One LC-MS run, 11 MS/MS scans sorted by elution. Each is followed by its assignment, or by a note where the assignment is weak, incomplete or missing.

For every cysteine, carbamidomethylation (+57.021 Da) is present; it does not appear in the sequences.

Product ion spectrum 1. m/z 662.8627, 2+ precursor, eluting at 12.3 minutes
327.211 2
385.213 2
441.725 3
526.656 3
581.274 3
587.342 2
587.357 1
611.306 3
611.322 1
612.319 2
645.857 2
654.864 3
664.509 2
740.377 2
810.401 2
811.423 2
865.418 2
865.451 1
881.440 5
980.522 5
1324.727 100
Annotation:
385.21,b3 +RVE
611.32,b5 +PE
810.40,b7 +QA
881.44,b8 +A
980.52,b9 +V
Sequence: RVEPEQAAVPTK (confidence 0.90)

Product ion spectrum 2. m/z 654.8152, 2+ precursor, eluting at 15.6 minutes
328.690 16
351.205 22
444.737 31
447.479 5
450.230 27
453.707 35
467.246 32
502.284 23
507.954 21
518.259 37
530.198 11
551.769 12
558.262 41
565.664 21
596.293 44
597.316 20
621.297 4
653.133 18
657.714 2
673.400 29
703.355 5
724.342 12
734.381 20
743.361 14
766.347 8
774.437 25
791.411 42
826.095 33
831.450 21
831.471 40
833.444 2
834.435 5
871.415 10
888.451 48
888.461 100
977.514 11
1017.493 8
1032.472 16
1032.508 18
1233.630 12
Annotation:
621.30,y5
734.38,y6 +I
791.41,y7 +G
888.46,y8 +P
444.74,y8++
1017.49,y9 +E
871.42,y8-NH3
518.26,internal-PGISY
Sequence: GAYEPGISYHSK (confidence 0.90)

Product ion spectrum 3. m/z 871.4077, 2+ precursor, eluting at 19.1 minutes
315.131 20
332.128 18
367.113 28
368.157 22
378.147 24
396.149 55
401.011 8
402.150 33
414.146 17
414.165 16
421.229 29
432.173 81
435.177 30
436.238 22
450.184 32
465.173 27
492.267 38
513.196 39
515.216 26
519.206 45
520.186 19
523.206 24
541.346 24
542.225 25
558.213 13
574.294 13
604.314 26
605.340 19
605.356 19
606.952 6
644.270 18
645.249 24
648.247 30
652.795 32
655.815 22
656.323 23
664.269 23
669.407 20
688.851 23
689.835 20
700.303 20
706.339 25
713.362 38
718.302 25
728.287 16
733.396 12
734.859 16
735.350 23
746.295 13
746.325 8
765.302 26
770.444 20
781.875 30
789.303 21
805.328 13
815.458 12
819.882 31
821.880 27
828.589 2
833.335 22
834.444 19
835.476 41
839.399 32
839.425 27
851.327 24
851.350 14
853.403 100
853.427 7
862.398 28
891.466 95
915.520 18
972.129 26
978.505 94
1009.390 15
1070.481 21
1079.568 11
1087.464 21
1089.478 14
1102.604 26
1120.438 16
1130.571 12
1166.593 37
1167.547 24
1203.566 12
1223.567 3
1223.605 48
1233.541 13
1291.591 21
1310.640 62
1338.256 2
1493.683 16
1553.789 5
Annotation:
492.27,y4
605.34,y5 +L
733.40,y6 +Q
834.44,y7 +T
891.47,y8 +G
978.51,y9 +S
1079.57,y10 +T
1166.59,y11 +S
1223.61,y12 +G
1310.64,y13 +S
655.82,y13++
706.34,y14++ +T
734.86,y15++ +G
432.17,b5
519.21,b6 +S
851.33,b10
1009.39,b12 +GT
541.35,y5-CH4SO
669.41,y6-CH4SO
414.17,b5-H2O
558.21,b7-H2O
645.25,b8-H2O
746.30,b9-H2O
833.34,b10-H2O
1120.44,b13-NH3
1233.54,b14-NH3
862.40,parent-H2O++
Sequence: SGEGTSGSTSGTQLGM[+15.9949]LR (confidence 0.99)

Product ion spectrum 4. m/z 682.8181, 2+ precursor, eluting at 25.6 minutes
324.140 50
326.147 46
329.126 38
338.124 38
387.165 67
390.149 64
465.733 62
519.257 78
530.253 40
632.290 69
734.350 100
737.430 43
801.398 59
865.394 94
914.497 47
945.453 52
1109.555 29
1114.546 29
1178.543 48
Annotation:
519.26,y4
734.35,y6 +TN
865.39,y7 +M
1178.54,y10 +AEI
387.17,b3 +WAE
1114.55,y10-CH4SO
Sequence: WAEIMTNM[+15.9949]QPK (confidence 0.98)

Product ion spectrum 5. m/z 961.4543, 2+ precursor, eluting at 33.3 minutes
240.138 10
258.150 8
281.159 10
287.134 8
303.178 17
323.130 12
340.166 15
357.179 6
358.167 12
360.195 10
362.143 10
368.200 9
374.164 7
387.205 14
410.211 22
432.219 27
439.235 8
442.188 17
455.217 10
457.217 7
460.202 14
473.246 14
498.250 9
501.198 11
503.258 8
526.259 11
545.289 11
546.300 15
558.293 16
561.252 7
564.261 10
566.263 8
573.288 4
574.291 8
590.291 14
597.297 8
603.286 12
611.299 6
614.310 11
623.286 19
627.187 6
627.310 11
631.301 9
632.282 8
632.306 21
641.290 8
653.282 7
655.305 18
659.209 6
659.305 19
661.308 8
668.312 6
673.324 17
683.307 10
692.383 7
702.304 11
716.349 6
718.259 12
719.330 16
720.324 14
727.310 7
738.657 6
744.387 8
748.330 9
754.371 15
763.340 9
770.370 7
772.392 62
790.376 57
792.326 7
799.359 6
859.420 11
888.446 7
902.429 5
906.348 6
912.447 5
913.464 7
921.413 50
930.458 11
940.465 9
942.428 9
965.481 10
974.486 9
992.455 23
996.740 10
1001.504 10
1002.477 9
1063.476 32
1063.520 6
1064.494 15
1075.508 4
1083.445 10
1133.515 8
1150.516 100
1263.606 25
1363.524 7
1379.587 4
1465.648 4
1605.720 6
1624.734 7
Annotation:
303.18,y2 +QR
432.22,y3 +E
503.26,y4 +A
632.31,y5 +E
719.33,y6 +S
790.38,y7 +A
921.41,y8 +M
992.46,y9 +A
1063.48,y10 +A
1150.52,y11 +S
1263.61,y12 +I
1465.65,y14 +SD
659.31,b8
772.39,b9 +I
859.42,b10 +S
930.46,b11 +A
1001.50,b12 +A
702.30,y6-NH3
623.29,y12-H2O++
1605.72,y16-H2O
281.16,b4-H2O
368.20,b5-H2O
439.24,b6-H2O
526.26,b7-H2O
641.29,b8-H2O
754.37,b9-H2O
912.45,b11-H2O
744.39,a9
Sequence: GAAVSASDISAAMASEAEQR (confidence 0.99)

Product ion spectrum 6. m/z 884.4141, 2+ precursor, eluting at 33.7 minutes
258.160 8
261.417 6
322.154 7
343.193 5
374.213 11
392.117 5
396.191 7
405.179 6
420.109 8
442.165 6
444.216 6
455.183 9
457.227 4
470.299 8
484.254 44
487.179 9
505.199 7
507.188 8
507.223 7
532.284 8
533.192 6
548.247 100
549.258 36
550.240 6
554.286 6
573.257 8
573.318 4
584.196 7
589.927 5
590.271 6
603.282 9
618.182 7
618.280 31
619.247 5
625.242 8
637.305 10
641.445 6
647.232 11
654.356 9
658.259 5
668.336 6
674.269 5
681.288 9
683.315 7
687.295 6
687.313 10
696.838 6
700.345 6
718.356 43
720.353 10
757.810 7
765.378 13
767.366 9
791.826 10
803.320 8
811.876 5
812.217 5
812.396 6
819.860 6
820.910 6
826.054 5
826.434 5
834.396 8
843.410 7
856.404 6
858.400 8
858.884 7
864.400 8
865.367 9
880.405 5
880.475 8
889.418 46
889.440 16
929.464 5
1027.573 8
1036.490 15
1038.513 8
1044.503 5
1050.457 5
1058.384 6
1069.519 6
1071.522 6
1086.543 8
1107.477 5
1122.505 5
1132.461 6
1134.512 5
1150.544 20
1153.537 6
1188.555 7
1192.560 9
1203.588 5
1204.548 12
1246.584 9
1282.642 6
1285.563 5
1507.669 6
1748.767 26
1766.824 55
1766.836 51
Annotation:
322.15,y2 +M[+15.9949]R
548.25,y4 +PE
718.36,y6 +GL
889.42,y8 +GN
1036.49,y9 +F
1150.54,y10 +N
696.84,y12++ +EI
1507.67,y13 +D
505.20,b4
618.28,b5 +I
1050.46,b9
1107.48,b10 +G
484.25,y4-CH4SO
654.36,y6-CH4SO
700.35,y6-H2O
1246.58,y11-NH3
487.18,b4-H2O
554.29,b5-CH4SO
Sequence: IM[+15.9949]DEINFGNGLPEM[+15.9949]R (confidence 0.99)

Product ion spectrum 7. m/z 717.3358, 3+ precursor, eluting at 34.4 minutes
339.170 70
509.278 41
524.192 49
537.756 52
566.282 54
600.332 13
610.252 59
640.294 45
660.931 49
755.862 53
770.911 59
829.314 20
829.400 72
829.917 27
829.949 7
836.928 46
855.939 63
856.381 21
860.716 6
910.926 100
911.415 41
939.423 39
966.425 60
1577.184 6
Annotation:
509.28,y5
755.86,y15++
829.40,y16++ +F
910.93,y17++ +Y
640.29,b5
856.38,b7 +SE
966.43,y18-H2O++
Sequence: SLEYFSEVKEADDAGAFGSK (confidence 0.90)

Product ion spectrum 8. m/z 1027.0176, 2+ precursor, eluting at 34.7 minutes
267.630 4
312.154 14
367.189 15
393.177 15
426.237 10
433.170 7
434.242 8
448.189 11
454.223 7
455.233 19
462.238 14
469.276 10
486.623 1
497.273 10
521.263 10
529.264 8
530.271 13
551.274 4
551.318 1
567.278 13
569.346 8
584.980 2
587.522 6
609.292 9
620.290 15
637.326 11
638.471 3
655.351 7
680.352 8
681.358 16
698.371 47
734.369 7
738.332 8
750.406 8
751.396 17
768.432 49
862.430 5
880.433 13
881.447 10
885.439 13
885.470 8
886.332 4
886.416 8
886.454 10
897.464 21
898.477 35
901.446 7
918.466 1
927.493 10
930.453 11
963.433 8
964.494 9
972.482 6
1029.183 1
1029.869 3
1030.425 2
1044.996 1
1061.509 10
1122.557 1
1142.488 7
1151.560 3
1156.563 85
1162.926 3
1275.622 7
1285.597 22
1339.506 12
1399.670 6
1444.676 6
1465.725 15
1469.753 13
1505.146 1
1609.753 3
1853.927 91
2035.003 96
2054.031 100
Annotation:
885.44,y9
972.48,y10 +S
1156.56,y12 +PS
1285.60,y13 +E
1853.93,y19
497.27,b5
655.35,b7 +SA
768.43,b8 +L
897.46,b9 +E
918.47,y19-H2O++
567.28,b6-NH3
637.33,b7-H2O
750.41,b8-H2O
751.40,b8-NH3
880.43,b9-NH3
1151.56,b12-NH3
469.28,a5
Sequence: QAPSLSALEPSSPDDVAAAAR (confidence 0.90)

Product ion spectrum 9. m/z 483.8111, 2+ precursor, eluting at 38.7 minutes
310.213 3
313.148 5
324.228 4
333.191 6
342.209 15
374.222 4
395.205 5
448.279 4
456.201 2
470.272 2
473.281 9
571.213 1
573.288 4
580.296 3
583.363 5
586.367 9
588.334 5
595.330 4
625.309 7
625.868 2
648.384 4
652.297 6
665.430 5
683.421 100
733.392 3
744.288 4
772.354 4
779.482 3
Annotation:
374.22,y4
473.28,y5 +V
586.37,y6 +I
683.42,y7 +P
342.21,y7++
779.48,y8-NH3
310.21,internal-PIV
324.23,internal-LIP
Sequence: GLIPIVGAAR (confidence 0.90)

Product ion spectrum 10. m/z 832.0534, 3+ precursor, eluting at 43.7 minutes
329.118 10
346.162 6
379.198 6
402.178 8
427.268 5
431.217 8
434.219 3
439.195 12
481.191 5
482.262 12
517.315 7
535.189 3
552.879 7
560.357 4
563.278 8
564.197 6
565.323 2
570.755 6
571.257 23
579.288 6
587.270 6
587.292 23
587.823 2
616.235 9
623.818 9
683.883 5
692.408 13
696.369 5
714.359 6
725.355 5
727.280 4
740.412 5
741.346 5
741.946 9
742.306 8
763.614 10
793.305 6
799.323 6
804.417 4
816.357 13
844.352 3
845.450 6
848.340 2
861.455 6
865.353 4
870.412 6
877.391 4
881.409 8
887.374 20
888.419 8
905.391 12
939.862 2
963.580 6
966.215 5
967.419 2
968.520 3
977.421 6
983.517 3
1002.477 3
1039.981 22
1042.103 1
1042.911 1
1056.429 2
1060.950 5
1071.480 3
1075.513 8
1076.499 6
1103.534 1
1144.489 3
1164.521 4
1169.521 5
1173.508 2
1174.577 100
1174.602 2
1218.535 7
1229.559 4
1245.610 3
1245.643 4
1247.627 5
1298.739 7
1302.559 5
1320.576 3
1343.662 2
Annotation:
804.42,y7
861.46,y8 +G
1174.58,y11 +PDT
1245.61,y12 +A
877.39,y16++
1039.98,y19++ +PEV
1075.51,y20++ +A
741.35,b7
888.42,b8 +F
1002.48,b9 +N
1320.58,b12 +CSA
579.29,y11-NH3++
870.41,b8-H2O
1144.49,b10-H2O
1302.56,b12-H2O
616.24,internal-PDTGNM
Sequence: SAWAPEVFNCSAPDTGNMEVLAK (confidence 0.90)

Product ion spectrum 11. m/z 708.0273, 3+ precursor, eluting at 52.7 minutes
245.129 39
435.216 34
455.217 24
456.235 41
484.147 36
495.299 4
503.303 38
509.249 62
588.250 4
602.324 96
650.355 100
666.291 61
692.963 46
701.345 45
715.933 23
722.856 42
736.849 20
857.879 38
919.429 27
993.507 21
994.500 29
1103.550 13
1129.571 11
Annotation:
503.30,y5
650.36,y6 +F
993.51,y9 +EDV
602.32,y11++ +PI
919.43,b8
1129.57,b10 +PI
736.85,b13++ +EDV
722.86,y13-H2O++
245.13,internal-PF
455.22,internal-PIED
Sequence: ATDKPFQMPIEDVFSIAGR (confidence 0.60)

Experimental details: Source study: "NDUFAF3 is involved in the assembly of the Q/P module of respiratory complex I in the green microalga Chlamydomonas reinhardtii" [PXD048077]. The sample derives from Chlamydomonas reinhardtii. Sample details: material: purified mitochondria; extract: immunoprecipitation eluate. The peptides result from digestion with trypsin. The experiment used Q Exactive as its mass spectrometer.